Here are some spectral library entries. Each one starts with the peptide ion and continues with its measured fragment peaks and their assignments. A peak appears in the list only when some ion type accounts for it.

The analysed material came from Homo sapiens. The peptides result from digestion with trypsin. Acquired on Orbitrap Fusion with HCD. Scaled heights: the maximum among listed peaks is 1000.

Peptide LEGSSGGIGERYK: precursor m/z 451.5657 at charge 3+
• moz:129.102, rel:63, ion:y1-H2O
• moz:130.086, rel:48, ion:y1-NH3
• moz:145.061, rel:126, ion:int(GS)
• moz:147.077, rel:51, ion:y2-NH3^2
• moz:147.113, rel:94, ion:y1
• moz:169.061, rel:90, ion:int(EG-H2O)
• moz:187.071, rel:81, ion:int(EG)
• moz:202.082, rel:58, ion:int(SGG)
• moz:215.139, rel:949, ion:a2
• moz:243.134, rel:334, ion:b2
• moz:289.115, rel:37, ion:int(GSSG)
• moz:310.177, rel:63, ion:y2
• moz:326.674, rel:39, ion:y5^2
• moz:343.173, rel:49, ion:int(GER)
• moz:374.210, rel:30, ion:y6-H2O^2
• moz:383.216, rel:35, ion:y6^2
• moz:411.728, rel:62, ion:y7^2
• moz:440.238, rel:198, ion:y8^2
• moz:466.277, rel:94, ion:y3
• moz:474.748, rel:59, ion:y9-H2O^2
• moz:483.754, rel:375, ion:y9^2
• moz:518.268, rel:35, ion:y10-H2O^2
• moz:527.270, rel:151, ion:y10^2
• moz:546.776, rel:82, ion:y11-H2O^2
• moz:547.280, rel:97, ion:y11-H2O^2+i
• moz:555.781, rel:656, ion:y11^2
• moz:595.322, rel:89, ion:y4
• moz:611.297, rel:338, ion:y12-H2O^2
• moz:620.302, rel:285, ion:y12^2
• moz:634.331, rel:66, ion:y5-H2O
• moz:635.316, rel:81, ion:y5-NH3
• moz:652.342, rel:1000, ion:y5
• moz:765.424, rel:197, ion:y6
• moz:805.424, rel:30, ion:y7-NH3
• moz:822.446, rel:260, ion:y7
• moz:879.470, rel:503, ion:y8
• moz:966.501, rel:235, ion:y9
ID confidence: very high, 99%

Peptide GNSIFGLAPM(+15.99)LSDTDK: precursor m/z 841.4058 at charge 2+
• moz:120.081, rel:163, ion:imm. F
• moz:129.102, rel:46, ion:y1-H2O
• moz:147.113, rel:81, ion:y1
• moz:155.045, rel:46, ion:b2-NH3
• moz:172.072, rel:280, ion:b2
• moz:173.129, rel:78, ion:int(SI-CO)
• moz:201.124, rel:69, ion:int(SI)
• moz:231.109, rel:65, ion:a3
• moz:241.093, rel:589, ion:b3-H2O
• moz:245.095, rel:46, ion:int(PM(+15.99))
• moz:259.104, rel:560, ion:b3
• moz:262.140, rel:45, ion:y2
• moz:318.182, rel:132, ion:int(IFG)
• moz:344.193, rel:100, ion:a4
• moz:354.178, rel:247, ion:b4-H2O
• moz:363.187, rel:64, ion:y3
• moz:372.189, rel:91, ion:b4
• moz:389.218, rel:53, ion:int(FGLA)
• moz:461.714, rel:53, ion:y8^2
• moz:478.215, rel:61, ion:y4
• moz:560.240, rel:54, ion:int(PM(+15.99)LSD)
• moz:565.246, rel:172, ion:y5
• moz:678.329, rel:110, ion:y6
• moz:743.374, rel:53, ion:b8-NH3
• moz:825.365, rel:50, ion:y7
• moz:858.421, rel:618, ion:y8-CH4SO
• moz:904.409, rel:73, ion:y8-H2O
• moz:922.418, rel:1000, ion:y8
• moz:929.458, rel:312, ion:y9-CH4SO
• moz:993.457, rel:559, ion:y9
• moz:1042.542, rel:62, ion:y10-CH4SO
• moz:1099.564, rel:303, ion:b11-H2O
• moz:1106.543, rel:133, ion:y10
• moz:1163.561, rel:576, ion:y11
• moz:1246.631, rel:398, ion:y12-CH4SO
• moz:1310.631, rel:593, ion:y12
ID confidence: very high, 99%

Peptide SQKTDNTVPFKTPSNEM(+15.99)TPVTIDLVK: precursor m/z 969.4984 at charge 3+
• moz:129.102, rel:1000, ion:y1-H2O
• moz:130.086, rel:153, ion:y1-NH3
• moz:147.113, rel:345, ion:y1
• moz:216.098, rel:443, ion:b2
• moz:246.181, rel:188, ion:y2
• moz:330.166, rel:85, ion:int(TID)
• moz:344.193, rel:102, ion:b3
• moz:359.265, rel:162, ion:y3
• moz:373.224, rel:290, ion:int(PFK)
• moz:445.240, rel:169, ion:b4
• moz:474.271, rel:110, ion:int(PFKT)
• moz:474.291, rel:99, ion:y4
• moz:526.286, rel:89, ion:int(PVTID)
• moz:560.268, rel:198, ion:b5
• moz:688.424, rel:130, ion:y6
• moz:780.403, rel:180, ion:y14^2
• moz:780.902, rel:302, ion:y14^2+i
• moz:856.416, rel:143, ion:b8-H2O
• moz:857.406, rel:274, ion:b8-NH3
• moz:874.427, rel:339, ion:b8
• moz:884.545, rel:474, ion:y8
• moz:963.831, rel:154, ion:p-NH3^3
• moz:985.036, rel:71, ion:y18-CH4SO^2
• moz:985.541, rel:139, ion:y18-CH4SO^2+i
• moz:1017.035, rel:230, ion:y18^2
• moz:1132.636, rel:84, ion:y10
• moz:1261.671, rel:90, ion:y11
• moz:1495.801, rel:109, ion:y14-CH4SO
• moz:1496.802, rel:146, ion:y14-CH4SO+i
• moz:1559.799, rel:253, ion:y14
• moz:1560.797, rel:373, ion:y14+i
ID confidence: very high, 99%

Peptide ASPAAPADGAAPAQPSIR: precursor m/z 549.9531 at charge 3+
• moz:141.103, rel:85, ion:int(PA-CO)
• moz:159.077, rel:62, ion:b2
• moz:169.098, rel:161, ion:int(PA)
• moz:175.119, rel:74, ion:y1
• moz:240.134, rel:85, ion:int(PAA)
• moz:284.125, rel:70, ion:int(PAD)
• moz:297.156, rel:129, ion:int(PAQ)
• moz:327.166, rel:65, ion:b4
• moz:384.190, rel:47, ion:int(AQPS)
• moz:384.722, rel:343, ion:y7^2
• moz:398.203, rel:68, ion:b5
• moz:408.225, rel:74, ion:int(PAAPA)
• moz:412.184, rel:72, ion:int(PADGA)
• moz:472.288, rel:443, ion:y4
• moz:523.251, rel:73, ion:int(PAAPAD)
• moz:600.350, rel:137, ion:y5
• moz:671.384, rel:160, ion:y6
• moz:738.343, rel:99, ion:b9
• moz:751.409, rel:60, ion:y7-NH3
• moz:768.437, rel:1000, ion:y7
• moz:809.380, rel:84, ion:b10
• moz:839.478, rel:101, ion:y8
ID confidence: very high, 99%

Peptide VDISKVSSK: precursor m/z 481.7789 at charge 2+
• moz:129.102, rel:366, ion:y1-H2O
• moz:147.113, rel:274, ion:y1
• moz:187.108, rel:460, ion:a2
• moz:215.103, rel:687, ion:b2
• moz:321.177, rel:365, ion:y3
• moz:374.733, rel:539, ion:y7^2
• moz:420.246, rel:393, ion:y4
• moz:432.245, rel:568, ion:y8^2
• moz:472.775, rel:284, ion:p-H2O^2
• moz:548.339, rel:311, ion:y5
• moz:635.374, rel:949, ion:y6
• moz:748.457, rel:757, ion:y7
• moz:863.484, rel:1000, ion:y8
ID confidence: very high, 99%